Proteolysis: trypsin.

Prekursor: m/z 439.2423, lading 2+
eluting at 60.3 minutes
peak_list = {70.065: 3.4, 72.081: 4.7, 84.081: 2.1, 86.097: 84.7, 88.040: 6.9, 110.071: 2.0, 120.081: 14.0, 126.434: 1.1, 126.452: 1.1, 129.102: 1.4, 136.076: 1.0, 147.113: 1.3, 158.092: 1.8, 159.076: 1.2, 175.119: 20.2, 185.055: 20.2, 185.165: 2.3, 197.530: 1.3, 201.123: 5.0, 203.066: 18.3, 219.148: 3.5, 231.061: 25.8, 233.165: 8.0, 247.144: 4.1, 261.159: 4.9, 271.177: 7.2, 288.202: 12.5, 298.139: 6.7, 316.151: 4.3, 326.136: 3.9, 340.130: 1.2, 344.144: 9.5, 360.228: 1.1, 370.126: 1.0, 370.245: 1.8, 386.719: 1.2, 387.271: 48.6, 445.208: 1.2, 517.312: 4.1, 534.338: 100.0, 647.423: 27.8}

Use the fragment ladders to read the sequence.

Precursor: m/z 439.2423; charge: 2+; neutral mass: 876.470 Da.

For the y series, read from the C-terminus and start from water plus a proton (19.018):
y1 175.119: +156.101 = R
y2 288.202: +113.083 = L/I
y3 387.271: +99.069 = V
y4 534.338: +147.067 = F
y5 647.423: +113.085 = L/I
From the last y ion to the whole peptide (MH+): 230.05 = perhaps D + D

b ladder as read from the N-terminus, with a proton (1.007) as the base:
b2 231.061: +230.054 = perhaps D + D
b3 344.144: +113.083 = L/I

Reading, N- to C-terminus: [gap 230.054]LFVLR (unresolved stretches are given as masses). L is written for L/I.

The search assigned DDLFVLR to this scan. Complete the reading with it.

The gap of 230.054 is DD, calculated 230.054.
Its calculated mass is 876.471 Da, and the precursor gives 876.470.

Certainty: 99%
Peak assignments: 72.081 = immonium V, 86.097 = immonium L/I, 88.040 = a1, 120.081 = immonium F, 158.092 = y1-NH3, 175.119 = y1, 203.066 = a2, 219.148 = FV-CO internal, 231.061 = b2, 233.165 = LF-CO internal, 247.144 = FV internal, 261.159 = LF internal, 271.177 = y2-NH3, 288.202 = y2, 316.151 = a3, 326.136 = b3-H2O, 344.144 = b3, 360.228 = LFV internal, 370.245 = y3-NH3, 387.271 = y3, 517.312 = y4-NH3, 534.338 = y4, 647.423 = y5